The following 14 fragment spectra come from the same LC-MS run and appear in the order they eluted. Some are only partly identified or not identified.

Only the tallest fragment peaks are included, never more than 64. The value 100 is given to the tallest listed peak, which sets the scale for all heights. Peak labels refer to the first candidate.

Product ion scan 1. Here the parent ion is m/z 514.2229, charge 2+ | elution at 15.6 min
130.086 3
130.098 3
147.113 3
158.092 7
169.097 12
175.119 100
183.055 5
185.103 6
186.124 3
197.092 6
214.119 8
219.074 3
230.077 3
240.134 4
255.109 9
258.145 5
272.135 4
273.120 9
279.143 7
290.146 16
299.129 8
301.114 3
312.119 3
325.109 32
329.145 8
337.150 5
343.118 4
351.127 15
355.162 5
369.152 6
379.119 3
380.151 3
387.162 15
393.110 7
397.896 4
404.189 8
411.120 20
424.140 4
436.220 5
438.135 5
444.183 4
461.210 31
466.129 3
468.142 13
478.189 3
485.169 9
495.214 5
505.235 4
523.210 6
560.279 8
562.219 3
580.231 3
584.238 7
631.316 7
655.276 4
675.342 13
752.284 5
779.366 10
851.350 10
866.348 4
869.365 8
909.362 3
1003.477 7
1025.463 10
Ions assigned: 175.119 [y1 +R], 290.146 [y2 +D], 404.189 [y3 +N], 505.235 [y4 +T], 675.342 [y6 +AV], 214.119 [b2 +VN], 424.140 [b4 +D(+23.96)A], 523.210 [b5 +V], 158.092 [y1-NH3], 272.135 [y2-H2O], 273.120 [y2-NH3], 387.162 [y3-NH3], 197.092 [b2-NH3], 186.124 [a2], 325.109 [a3], 495.214 [a5], 230.077 [int ND]
Match: VNDAVTNDR with an aluminium ion in place of three protons (+23.958 Da) (unlocalised) [probable, 90%]

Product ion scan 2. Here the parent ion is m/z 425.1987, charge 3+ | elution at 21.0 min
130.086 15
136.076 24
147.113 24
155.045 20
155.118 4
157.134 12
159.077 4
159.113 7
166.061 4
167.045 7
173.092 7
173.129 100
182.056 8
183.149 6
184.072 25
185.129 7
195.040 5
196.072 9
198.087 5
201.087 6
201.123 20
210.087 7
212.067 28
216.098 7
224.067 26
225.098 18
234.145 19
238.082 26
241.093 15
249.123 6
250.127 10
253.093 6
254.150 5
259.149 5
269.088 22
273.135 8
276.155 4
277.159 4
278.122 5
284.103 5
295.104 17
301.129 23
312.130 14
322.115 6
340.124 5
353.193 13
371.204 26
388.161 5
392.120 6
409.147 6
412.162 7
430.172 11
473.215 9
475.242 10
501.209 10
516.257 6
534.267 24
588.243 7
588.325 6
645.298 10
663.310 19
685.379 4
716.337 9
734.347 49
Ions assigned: 147.113 [y1 +K], 234.145 [y2 +S], 371.204 [y3 +H], 534.267 [y4 +Y], 663.310 [y5 +E], 734.347 [y6 +A], 155.045 [b2 +D(-18.01)G], 212.067 [b3 +G], 269.088 [b4 +G], 340.124 [b5 +A], 130.086 [y1-NH3], 353.193 [y3-H2O], 516.257 [y4-H2O], 645.298 [y5-H2O], 716.337 [y6-H2O], 322.115 [b5-H2O], 409.147 [b6-H2O], 184.072 [a3], 241.093 [a4], 312.130 [a5], 157.134 [int LA-CO], 159.077 [int AS], 173.092 [int AE-CO], 173.129 [int SL-CO], 185.129 [int LA], 198.087 [int GAS-H2O], 201.087 [int AE], 201.123 [int SL], 216.098 [int GAS], 225.098 [int HS], 273.135 [int YH-CO], 301.129 [int YH], 388.161 [int YHS], 412.162 [int EYH-H2O], 430.172 [int EYH], 501.209 [int AEYH], 136.076 [immonium Y]
Match: D(-18.01)GGGASLAEYHSK [probable, 85%]

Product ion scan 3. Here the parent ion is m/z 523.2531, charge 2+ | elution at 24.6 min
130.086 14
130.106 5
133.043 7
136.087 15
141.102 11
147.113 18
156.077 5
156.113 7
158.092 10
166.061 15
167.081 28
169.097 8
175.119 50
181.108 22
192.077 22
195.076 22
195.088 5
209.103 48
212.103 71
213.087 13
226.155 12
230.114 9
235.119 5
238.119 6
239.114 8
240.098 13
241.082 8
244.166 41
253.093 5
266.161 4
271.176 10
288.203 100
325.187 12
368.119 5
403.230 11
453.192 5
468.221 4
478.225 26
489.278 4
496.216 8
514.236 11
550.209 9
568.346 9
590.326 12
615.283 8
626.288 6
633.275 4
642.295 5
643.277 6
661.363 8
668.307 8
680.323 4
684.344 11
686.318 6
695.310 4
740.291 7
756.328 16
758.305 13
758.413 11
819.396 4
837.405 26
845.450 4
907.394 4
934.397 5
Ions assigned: 175.119 [y1 +R], 288.203 [y2 +L], 403.230 [y3 +D], 837.405 [y7], 209.103 [b2 +AH], 643.277 [b6], 758.305 [b7 +D], 158.092 [y1-NH3], 271.176 [y2-NH3], 819.396 [y7-H2O], 740.291 [b7-H2O], 181.108 [a2], 615.283 [a6], 550.209 [int PALE(+23.96)D]
Match: AHPALEDLR, carrying an aluminium ion in place of three protons (+23.958 Da) at an undetermined site [probable, 90%]

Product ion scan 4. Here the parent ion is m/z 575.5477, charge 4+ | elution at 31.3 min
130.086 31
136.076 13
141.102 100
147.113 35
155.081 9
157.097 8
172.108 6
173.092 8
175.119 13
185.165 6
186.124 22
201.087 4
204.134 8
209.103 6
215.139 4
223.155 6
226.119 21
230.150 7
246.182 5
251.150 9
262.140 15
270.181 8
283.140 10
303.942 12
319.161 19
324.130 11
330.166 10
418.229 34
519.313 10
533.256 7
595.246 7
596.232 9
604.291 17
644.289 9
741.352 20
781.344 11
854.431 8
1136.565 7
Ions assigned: 147.113 [y1 +K], 262.140 [y2 +D], 319.161 [y3 +G], 418.229 [y4 +V], 533.256 [y5 +D], 604.291 [y6 +A], 741.352 [y7 +H], 854.431 [y8 +L], 1136.565 [y11 +GPQ], 186.124 [b1 +(+57.02)-K], 644.289 [b5], 781.344 [b6 +H], 130.086 [y1-NH3], 155.081 [int GP], 157.097 [int GV], 173.092 [int AE-CO], 201.087 [int AE], 209.103 [int HA], 223.155 [int HL-CO], 226.119 [int PQ], 251.150 [int HL], 270.181 [int LGV], 283.140 [int GPQ], 324.130 [int HAD]
Match: (+57.02)-KAEEEHLGVLGPQLHADVGDK [probable, 90%]

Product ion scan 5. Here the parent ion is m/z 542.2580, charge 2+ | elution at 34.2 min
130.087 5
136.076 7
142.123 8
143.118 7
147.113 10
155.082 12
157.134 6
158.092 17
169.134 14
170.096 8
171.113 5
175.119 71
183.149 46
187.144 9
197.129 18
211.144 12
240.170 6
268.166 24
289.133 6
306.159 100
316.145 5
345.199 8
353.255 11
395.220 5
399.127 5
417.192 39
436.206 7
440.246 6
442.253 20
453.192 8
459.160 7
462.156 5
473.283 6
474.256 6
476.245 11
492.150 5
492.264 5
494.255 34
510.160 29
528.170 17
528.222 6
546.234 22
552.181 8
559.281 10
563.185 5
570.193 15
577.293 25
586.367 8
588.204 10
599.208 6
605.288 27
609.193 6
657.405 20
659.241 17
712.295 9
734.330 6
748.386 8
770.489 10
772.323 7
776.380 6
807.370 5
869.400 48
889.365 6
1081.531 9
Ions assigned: 175.119 [y1 +R], 306.159 [y2 +M], 459.160 [y3 +E(+23.96)], 588.204 [y4 +E], 659.241 [y5 +A], 772.323 [y6 +L], 158.092 [y1-NH3], 289.133 [y2-NH3], 570.193 [y4-H2O], 197.129 [b2-H2O], 187.144 [a2]
Match: LTPLAEEMR and an aluminium ion in place of three protons (+23.958 Da), position not fixed by the fragments [probable, 90%]

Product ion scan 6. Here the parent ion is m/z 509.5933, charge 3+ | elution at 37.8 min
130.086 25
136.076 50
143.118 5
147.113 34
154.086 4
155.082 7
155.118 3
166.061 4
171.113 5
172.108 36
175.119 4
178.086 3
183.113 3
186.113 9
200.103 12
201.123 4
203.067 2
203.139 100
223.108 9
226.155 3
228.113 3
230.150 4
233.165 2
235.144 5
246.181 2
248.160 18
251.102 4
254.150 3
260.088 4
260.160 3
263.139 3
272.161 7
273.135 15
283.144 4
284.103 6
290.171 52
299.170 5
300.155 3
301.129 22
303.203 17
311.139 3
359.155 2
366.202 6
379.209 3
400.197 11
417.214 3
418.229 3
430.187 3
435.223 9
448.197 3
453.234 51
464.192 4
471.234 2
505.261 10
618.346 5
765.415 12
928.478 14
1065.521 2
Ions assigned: 147.113 [y1 +K], 246.181 [y2 +V], 303.203 [y3 +G], 418.229 [y4 +D], 505.261 [y5 +S], 618.346 [y6 +I], 765.415 [y7 +F], 928.478 [y8 +Y], 200.103 [b2 +(+57.02)-AA], 299.170 [b3 +V], 130.086 [y1-NH3], 172.108 [a2], 260.088 [int SDG], 359.155 [int SDGV], 400.197 [int VYH], 448.197 [int HYF], 464.192 [int YHY], 471.234 [int AVYH], 136.076 [immonium Y]
Match: (+57.02)-AAVYHYFISDGVK [favoured, 75%]

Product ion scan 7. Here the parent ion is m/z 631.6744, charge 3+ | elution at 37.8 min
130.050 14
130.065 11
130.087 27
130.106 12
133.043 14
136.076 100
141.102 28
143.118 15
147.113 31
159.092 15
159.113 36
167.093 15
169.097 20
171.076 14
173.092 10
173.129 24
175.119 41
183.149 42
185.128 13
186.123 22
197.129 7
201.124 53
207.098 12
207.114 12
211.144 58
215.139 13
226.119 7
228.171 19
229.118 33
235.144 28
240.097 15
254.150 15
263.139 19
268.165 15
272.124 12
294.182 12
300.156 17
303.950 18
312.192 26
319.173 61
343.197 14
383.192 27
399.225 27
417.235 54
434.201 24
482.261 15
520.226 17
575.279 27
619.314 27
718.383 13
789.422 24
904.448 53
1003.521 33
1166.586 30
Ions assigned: 175.119 [y1 +R], 319.173 [y3 +SG], 434.201 [y4 +D], 619.314 [y5 +K(+57.02)], 718.383 [y6 +V], 789.422 [y7 +A], 904.448 [y8 +D], 1003.521 [y9 +V], 1166.586 [y10 +Y], 228.171 [b2 +VK], 343.197 [b3 +D], 575.279 [y10-NH3^2+], 211.144 [b2-NH3], 300.156 [int DLA], 136.076 [immonium Y]
Match: VKDLATVYVDAVK(+57.02)DSGR [favoured, 75%]

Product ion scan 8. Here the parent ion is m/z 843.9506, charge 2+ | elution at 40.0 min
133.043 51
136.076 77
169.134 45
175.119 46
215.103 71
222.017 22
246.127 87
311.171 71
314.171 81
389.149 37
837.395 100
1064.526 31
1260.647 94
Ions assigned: 175.119 [y1 +R], 837.395 [y7], 1064.526 [y9 +NL], 1260.647 [y11 +PV], 215.103 [b2 +VD], 314.171 [b3 +V], 311.171 [int PVN]
Match: VDVLPVNLPGEH(+57.02)GQR [outside chance, 30%]; or VDVLPVNLPGE(+57.02)HGQR [outside chance, 5%]

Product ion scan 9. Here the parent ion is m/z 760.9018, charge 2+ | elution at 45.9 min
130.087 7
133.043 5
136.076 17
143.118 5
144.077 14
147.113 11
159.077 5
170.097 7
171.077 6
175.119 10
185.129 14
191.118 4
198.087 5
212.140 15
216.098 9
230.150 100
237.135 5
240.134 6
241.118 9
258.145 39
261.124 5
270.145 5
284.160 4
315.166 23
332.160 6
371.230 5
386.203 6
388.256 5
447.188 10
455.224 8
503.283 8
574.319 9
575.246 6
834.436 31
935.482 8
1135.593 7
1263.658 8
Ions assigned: 147.113 [y1 +K], 388.256 [y3 +QL], 503.283 [y4 +D], 574.319 [y5 +A], 834.436 [y7 +PY], 935.482 [y8 +T], 1135.593 [y10 +SL], 1263.658 [y12 +GA], 258.145 [b2 +(+57.02)-SL], 315.166 [b3 +G], 386.203 [b4 +A], 130.087 [y1-NH3], 371.230 [y3-NH3], 240.134 [b2-H2O], 455.224 [b5-H2O], 230.150 [a2], 159.077 [int AS], 198.087 [int GAS-H2O], 216.098 [int GAS], 261.124 [int PY], 332.160 [int PYA], 447.188 [int PYAD], 575.246 [int PYADQ], 136.076 [immonium Y]
Match: (+57.02)-SLGASLTPYADQLK [favoured, 70%]

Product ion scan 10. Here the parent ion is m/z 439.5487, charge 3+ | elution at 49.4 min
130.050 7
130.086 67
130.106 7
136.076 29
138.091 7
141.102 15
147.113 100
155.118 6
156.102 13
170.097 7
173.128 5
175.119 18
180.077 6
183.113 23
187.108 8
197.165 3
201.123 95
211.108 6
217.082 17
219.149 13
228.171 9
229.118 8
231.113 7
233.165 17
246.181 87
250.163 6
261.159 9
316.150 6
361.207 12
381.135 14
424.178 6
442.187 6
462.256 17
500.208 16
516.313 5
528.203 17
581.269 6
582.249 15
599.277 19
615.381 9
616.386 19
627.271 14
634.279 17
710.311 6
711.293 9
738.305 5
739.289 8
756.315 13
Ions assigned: 147.113 [y1 +K], 246.181 [y2 +V], 361.207 [y3 +D], 462.256 [y4 +T], 381.135 [b3 +D(+23.96)LQ], 528.203 [b4 +F], 627.271 [b5 +V], 756.315 [b6 +E], 130.086 [y1-NH3], 228.171 [y2-H2O], 738.305 [b6-H2O], 739.289 [b6-NH3], 500.208 [a4], 599.277 [a5], 173.128 [int VT-CO], 183.113 [int VT-H2O], 201.123 [int VT], 211.108 [int VE-H2O], 217.082 [int TD], 229.118 [int VE], 316.150 [int VTD]
Match: DLQFVEVTDVK, carrying an aluminium ion in place of three protons (+23.958 Da) at an undetermined site [probable, 90%]

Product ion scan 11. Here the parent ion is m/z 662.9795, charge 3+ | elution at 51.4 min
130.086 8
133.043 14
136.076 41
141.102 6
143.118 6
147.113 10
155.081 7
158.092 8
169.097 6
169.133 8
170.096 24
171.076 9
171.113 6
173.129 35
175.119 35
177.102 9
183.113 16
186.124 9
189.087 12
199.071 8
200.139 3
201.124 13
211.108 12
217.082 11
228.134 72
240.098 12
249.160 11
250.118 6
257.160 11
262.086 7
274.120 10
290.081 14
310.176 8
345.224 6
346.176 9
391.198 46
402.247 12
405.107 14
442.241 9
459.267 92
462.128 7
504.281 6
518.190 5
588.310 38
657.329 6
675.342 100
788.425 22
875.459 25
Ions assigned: 175.119 [y1 +R], 345.224 [y3 +GI], 402.247 [y4 +G], 459.267 [y5 +G], 588.310 [y6 +E], 675.342 [y7 +S], 788.425 [y8 +L], 875.459 [y9 +S], 228.134 [b2 +LN], 391.198 [b3 +Y], 504.281 [b4 +I], 158.092 [y1-NH3], 442.241 [y5-NH3], 657.329 [y7-H2O], 211.108 [b2-NH3], 200.139 [a2], 143.118 [int GI-CO], 171.113 [int GI], 173.129 [int SL-CO], 183.113 [int SL-H2O], 189.087 [int SE-CO], 199.071 [int SE-H2O], 201.124 [int SL], 217.082 [int SE], 262.086 [int C(+57.02)E-CO], 274.120 [int IC(+57.02)], 290.081 [int C(+57.02)E], 405.107 [int C(+57.02)ED], 462.128 [int C(+57.02)EDG], 518.190 [int IC(+57.02)ED], 133.043 [immonium C(cam)], 136.076 [immonium Y]
Match: LNYIC(+57.02)EDGFSLSEGGGIR [favoured, 75%]

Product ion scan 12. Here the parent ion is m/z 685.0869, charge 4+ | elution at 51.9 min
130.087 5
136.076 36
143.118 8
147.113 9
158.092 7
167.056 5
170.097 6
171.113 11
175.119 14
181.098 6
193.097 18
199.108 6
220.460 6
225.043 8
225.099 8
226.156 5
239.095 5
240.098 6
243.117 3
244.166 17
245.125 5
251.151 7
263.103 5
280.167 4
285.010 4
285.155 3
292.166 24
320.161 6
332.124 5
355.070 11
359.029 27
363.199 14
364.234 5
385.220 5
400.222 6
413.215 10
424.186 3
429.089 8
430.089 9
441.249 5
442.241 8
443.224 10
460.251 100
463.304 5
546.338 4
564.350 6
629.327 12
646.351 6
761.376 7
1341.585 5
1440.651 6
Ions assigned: 175.119 [y1 +R], 363.199 [y3 +TS], 460.251 [y4 +P], 280.167 [y5^2+ +V], 646.351 [y6 +S], 761.376 [y7 +D], 320.161 [b2 +(+57.02)-YV], 1341.585 [b11], 1440.651 [b12 +V], 158.092 [y1-NH3], 245.125 [y2-NH3], 442.241 [y4-H2O], 443.224 [y4-NH3], 629.327 [y6-NH3], 193.097 [a1], 292.166 [a2], 171.113 [int PT-CO], 181.098 [int PT-H2O], 199.108 [int PT], 225.099 [int SH], 263.103 [int FD], 463.304 [int HVLL], 136.076 [immonium Y]
Match: (+57.02)-YVSHFETEGPHVLLYFDSVPTSR [uncertain, 40%]

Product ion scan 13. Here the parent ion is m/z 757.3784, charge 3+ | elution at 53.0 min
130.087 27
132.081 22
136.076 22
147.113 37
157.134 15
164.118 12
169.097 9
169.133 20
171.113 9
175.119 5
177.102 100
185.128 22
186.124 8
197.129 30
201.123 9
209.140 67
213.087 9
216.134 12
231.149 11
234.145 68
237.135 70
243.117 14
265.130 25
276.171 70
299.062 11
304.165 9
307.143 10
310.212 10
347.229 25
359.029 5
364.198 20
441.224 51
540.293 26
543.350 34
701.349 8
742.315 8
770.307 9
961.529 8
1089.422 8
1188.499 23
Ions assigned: 147.113 [y1 +K], 234.145 [y2 +S], 347.229 [y3 +I], 543.350 [y5 +PV], 961.529 [y9], 304.165 [b2 +(+57.02)-FV], 441.224 [b3 +H], 540.293 [b4 +V], 130.087 [y1-NH3], 216.134 [y2-H2O], 177.102 [a1], 276.171 [a2], 169.133 [int VP-CO], 197.129 [int VP], 201.123 [int IS], 209.140 [int VH-CO], 213.087 [int PD], 237.135 [int VH], 310.212 [int PVI]
Match: (+57.02)-FVHVPDTFDGHFDGVPVISK [uncertain, 40%]

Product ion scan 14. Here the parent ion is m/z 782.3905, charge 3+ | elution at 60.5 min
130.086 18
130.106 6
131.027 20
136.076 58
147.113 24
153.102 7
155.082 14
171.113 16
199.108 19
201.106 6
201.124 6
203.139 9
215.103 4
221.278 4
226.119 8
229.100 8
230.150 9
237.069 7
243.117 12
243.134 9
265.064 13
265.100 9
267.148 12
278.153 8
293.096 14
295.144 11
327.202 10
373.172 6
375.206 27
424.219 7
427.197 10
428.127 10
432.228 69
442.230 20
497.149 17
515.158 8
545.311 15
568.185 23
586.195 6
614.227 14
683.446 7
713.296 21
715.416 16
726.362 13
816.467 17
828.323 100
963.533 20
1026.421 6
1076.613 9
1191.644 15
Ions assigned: 147.113 [y1 +K], 278.153 [y2 +M], 375.206 [y3 +P], 432.228 [y4 +G], 545.311 [y5 +I], 715.416 [y7 +GL], 816.467 [y8 +T], 963.533 [y9 +F], 1076.613 [y10 +I], 1191.644 [y11 +D], 614.227 [b5], 713.296 [b6 +V], 828.323 [b7 +D], 1026.421 [b9 +PT], 130.086 [y1-NH3], 293.096 [b2-H2O], 155.082 [int GP], 171.113 [int AV], 199.108 [int PT], 201.106 [int PM-CO], 215.103 [int VD], 229.100 [int PM], 230.150 [int TK], 327.202 [int PTK], 442.230 [int DPTK], 136.076 [immonium Y]
Match: M(+15.99)YYS(-18.01)AVDPTKDIFTGLIGPMK [uncertain, 45%]; or M(+15.99)YYSAVD(-18.01)PTKDIFTGLIGPMK [outside chance, 15%]

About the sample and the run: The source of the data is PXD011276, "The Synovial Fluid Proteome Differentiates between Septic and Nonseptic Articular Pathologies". Species sampled: Equus caballus. The study profiles the equine synovial fluid proteome to find protein markers that separate septic from non-septic joint disease, and osteoarthritis from osteochondrosis. Synovial fluid from clinically diagnosed horses and from healthy abattoir joints was compared by label-free quantitative proteomics. The runs here cover the healthy, osteoarthritis and osteochondrosis groups. Sample conditions: material: synovial fluid; health: osteochondrosis; extract: ProteoMiner low-abundance protein enrichment, on-bead tryptic digest. The peptides result from digestion with trypsin. Spectra were acquired on Q Exactive.